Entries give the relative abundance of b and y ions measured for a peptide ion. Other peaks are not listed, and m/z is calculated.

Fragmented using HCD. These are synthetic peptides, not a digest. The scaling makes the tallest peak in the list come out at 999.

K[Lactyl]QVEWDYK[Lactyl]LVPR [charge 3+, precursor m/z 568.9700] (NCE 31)
165.095	5	b2 2+
175.119	643	y1
272.172	757	y2
329.182	183	b2
342.724	46	y5 2+
371.240	236	y3
424.255	60	y6 2+
428.250	341	b3
484.324	999	y4
557.293	146	b4
639.330	10	y9 2+
684.440	382	y5
743.372	70	b5
847.504	74	y6
858.399	122	b6
962.531	37	y7
1021.463	28	b7
1148.610	13	y8
1277.652	9	y9

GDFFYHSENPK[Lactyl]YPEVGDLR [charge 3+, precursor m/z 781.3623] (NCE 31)
173.056	76	b2
175.119	421	y1
280.164	23	y5 2+
288.203	656	y2
320.124	38	b3
384.161	84	b6 2+
393.211	223	y7 2+
403.230	48	y3
460.251	55	y4
474.743	78	y8 2+
559.320	339	y5
574.801	13	y9 2+
597.746	63	b10 2+
623.327	104	y10 2+
688.362	170	y6
697.804	76	b11 2+
767.315	95	b6
779.336	25	b12 2+
785.415	999	y7
788.386	54	y13 2+
827.862	51	b13 2+
854.347	34	b7
892.384	5	b14 2+
948.479	396	y8
970.429	32	b16 2+
983.389	52	b8
1097.432	311	b9
1148.595	32	y9
1194.485	46	b10
1394.601	100	b11
1488.733	32	y12
1557.664	49	b12
1575.765	8	y13

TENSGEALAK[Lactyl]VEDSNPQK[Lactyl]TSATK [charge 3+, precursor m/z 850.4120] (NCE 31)
147.113	183	y1
231.098	268	b2
248.160	181	y2
319.198	54	y3
345.140	79	b3
406.230	121	y4
432.173	51	b4
466.756	333	y8 2+
489.194	39	b5
507.277	234	y5
523.777	14	y9 2+
537.259	82	b10 2+
567.293	14	y10 2+
618.237	42	b6
651.315	17	b12 2+
689.274	74	b7
707.393	271	y6
752.344	59	b14 2+
802.358	130	b8
835.452	119	y7
873.395	167	b9
874.439	8	y15 2+
932.505	999	y8
1046.548	129	y9
1073.511	133	b10
1133.580	121	y10
1151.538	6	b21 2+
1172.579	89	b11
1248.607	96	y11
1301.622	2	b12
1377.649	111	y12
1476.718	32	y13
1676.834	21	y14

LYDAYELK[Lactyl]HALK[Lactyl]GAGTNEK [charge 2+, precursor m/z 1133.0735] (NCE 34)
147.113	520	y1
276.155	243	y2
277.155	296	b2
390.198	452	y3
392.182	999	b3
463.219	380	b4
491.246	256	y4
548.267	490	y5
619.305	238	y6
626.282	112	b5
676.326	930	y7
755.325	185	b6
876.442	604	y8
989.526	453	y9
1060.563	650	y10
1068.525	118	b8
1197.622	701	y11
1205.584	312	b9
1276.621	416	b10
1389.705	191	b11
1397.738	266	y12
1510.822	212	y13
1589.821	127	b12
1639.865	95	y14

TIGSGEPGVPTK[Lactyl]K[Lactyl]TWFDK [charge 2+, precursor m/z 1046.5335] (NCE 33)
147.113	150	y1
215.139	123	b2
262.140	62	y2
272.160	54	b3
409.208	92	y3
545.257	44	b6
595.287	73	y4
647.838	163	y9 2+
696.335	156	y5
774.409	120	y12 2+
798.399	62	b9
896.451	138	y6
1096.567	87	y7
1197.615	43	y8
1294.668	999	y9
1450.758	73	y11
1547.810	484	y12

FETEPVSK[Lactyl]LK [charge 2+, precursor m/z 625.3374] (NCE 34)
147.113	497	y1
260.197	74	y2
277.118	677	b2
372.237	191	y6 2+
378.166	196	b3
460.313	93	y3
547.345	433	y4
743.466	999	y6
872.509	105	y7
973.556	222	y8

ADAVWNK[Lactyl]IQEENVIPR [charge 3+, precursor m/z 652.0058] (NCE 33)
175.119	337	y1
187.071	388	b2
258.108	999	b3
272.172	879	y2
357.177	251	b4
385.256	524	y3
429.211	39	b7 2+
484.324	327	y4
543.256	92	b5
598.367	661	y5
657.299	45	b6
727.410	485	y6
856.452	678	y7
970.499	42	b8
984.511	876	y8
1097.595	341	y9
1297.711	112	y10
1411.754	79	y11

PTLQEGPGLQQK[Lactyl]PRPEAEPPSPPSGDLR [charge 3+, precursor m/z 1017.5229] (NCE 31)
175.119	370	y1
199.108	377	b2
288.203	618	y2
312.192	227	b3
371.198	129	y7 2+
403.230	392	y3
440.250	430	b4
511.767	140	y10 2+
569.293	461	b5
626.314	75	b6
724.854	66	y14 2+
741.389	23	y7
801.934	65	b14 2+
828.421	221	y8
851.431	615	y16 2+
893.473	90	b9
914.981	18	b16 2+
925.474	16	y9
951.489	357	y17 2+
1015.021	62	b18 2+
1015.519	58	y18 2+
1021.531	100	b10
1022.527	638	y10
1079.548	236	y19 2+
1136.090	34	y20 2+
1149.590	20	b11
1164.601	54	y21 2+
1213.127	601	y22 2+
1241.638	999	y23 2+
1252.643	16	b23 2+
1306.159	343	y24 2+
1370.188	147	y25 2+
1382.183	91	b26 2+
1426.730	243	y26 2+
1602.860	32	b14

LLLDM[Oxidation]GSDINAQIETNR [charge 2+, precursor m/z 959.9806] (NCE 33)
175.119	378	y1
227.175	610	b2
289.162	104	y2
340.259	51	b3
390.210	421	y3
455.286	100	b4
519.252	639	y4
632.336	289	y5
760.395	316	y6
831.432	373	y7
945.475	999	y8
1058.559	476	y9
1173.586	464	y10
1260.618	312	y11
1317.639	975	y12
1464.675	98	y13
1579.702	141	y14
1692.786	88	y15

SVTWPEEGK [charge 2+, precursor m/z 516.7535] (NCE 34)
147.113	277	y1
187.108	233	b2
204.134	83	y2
280.140	17	y5 2+
288.155	79	b3
333.177	119	y3
373.179	16	y6 2+
462.219	35	y4
559.272	999	y5
745.352	151	y6
846.399	192	y7

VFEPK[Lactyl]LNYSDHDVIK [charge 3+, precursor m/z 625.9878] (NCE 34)
147.113	578	y1
247.144	951	b2
260.197	340	y2
306.179	46	y5 2+
359.265	145	y3
376.187	114	b3
474.292	130	y4
488.740	53	y8 2+
545.762	44	y9 2+
602.304	90	y10 2+
611.351	345	y5
702.362	171	y11 2+
726.378	140	y6
750.888	999	y12 2+
813.410	448	y7
976.473	396	y8
1090.516	746	y9
1203.600	689	y10
1403.717	90	y11
1500.769	84	y12